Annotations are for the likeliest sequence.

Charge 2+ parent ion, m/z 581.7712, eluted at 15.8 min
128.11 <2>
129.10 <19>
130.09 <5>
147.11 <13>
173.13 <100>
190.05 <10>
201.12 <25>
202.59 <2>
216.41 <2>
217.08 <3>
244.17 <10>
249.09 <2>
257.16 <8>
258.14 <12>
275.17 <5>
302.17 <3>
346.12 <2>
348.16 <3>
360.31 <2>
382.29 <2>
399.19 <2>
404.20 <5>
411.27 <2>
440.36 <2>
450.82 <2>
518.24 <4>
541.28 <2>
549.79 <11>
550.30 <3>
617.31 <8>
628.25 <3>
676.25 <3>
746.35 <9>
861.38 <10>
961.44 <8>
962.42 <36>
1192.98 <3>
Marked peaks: 147.11: y1 +K; 244.17: y2 +P; 404.20: y3 +C(+57.02); 518.24: y4 +N; 617.31: y5 +V; 746.35: y6 +Q(+0.98); 861.38: y7 +D; 962.42: y8 +T; 201.12: b2 +TV; 302.17: b3 +T; 129.10: y1-H2O; 130.09: y1-NH3; 399.19: b4-H2O; 173.13: a2; 217.08: internal-TD; 346.12: internal-TDQ(+0.98)
Proposed sequence: TVTDQ(+0.98)VNC(+57.02)PK
Confidence in the match: highly likely, 90%
Competing matches: none in contention
Modifications: deamidation on Q5 and carbamidomethylation on C8; Chemical formula: C47H79N13O19S; Calculated monoisotopic mass: 1161.5336 Da; Precursor error: -4.9 ppm; Precursor neutral mass: 1161.528 Da; Stretches of unproven order: T1-V2

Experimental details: The specimen is from Homo sapiens. Sample conditions: material: urine; clinical group: healthy; extract: protein fraction (ultrafiltration retentate, digested); fraction: fraction 3-5; method: LC-MS/MS, Q Exactive. Method used for fragmentation: HCD.